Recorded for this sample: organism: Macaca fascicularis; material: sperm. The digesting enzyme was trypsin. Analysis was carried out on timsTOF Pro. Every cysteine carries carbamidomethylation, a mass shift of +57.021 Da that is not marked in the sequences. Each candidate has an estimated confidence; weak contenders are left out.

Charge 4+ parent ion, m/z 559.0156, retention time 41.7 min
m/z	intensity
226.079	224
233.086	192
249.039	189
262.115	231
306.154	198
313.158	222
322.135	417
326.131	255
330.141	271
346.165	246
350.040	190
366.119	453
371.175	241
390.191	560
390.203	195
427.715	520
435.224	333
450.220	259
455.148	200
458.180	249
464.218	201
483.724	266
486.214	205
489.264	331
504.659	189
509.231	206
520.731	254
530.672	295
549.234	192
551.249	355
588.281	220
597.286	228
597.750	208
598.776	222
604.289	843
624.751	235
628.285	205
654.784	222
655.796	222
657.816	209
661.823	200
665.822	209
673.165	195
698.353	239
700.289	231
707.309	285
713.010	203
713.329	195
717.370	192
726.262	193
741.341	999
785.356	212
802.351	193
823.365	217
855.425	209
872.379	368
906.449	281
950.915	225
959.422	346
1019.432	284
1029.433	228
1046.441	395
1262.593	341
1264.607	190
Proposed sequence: VAYSLNGHEFNFIHDVNEK
Chance of being right: 0.90
PTMs: none
Theoretical neutral mass: 2232.0600 Da
Intensity explained: 26%
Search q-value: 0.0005
Stretches of unproven order: V1-E9, F10-F12, N17-K19
Fragment assignments:
- y3+ +NEK, 390.203
- y4+ +V, 489.264
- y5+ +D, 604.289
- y6+ +H, 741.341
- y6++, 371.175
- y7++ +I, 427.715
- y10+ +FNF, 1262.593
- b10-NH3++, 551.249
- internal AYS, 322.135
- internal DVNE, 458.180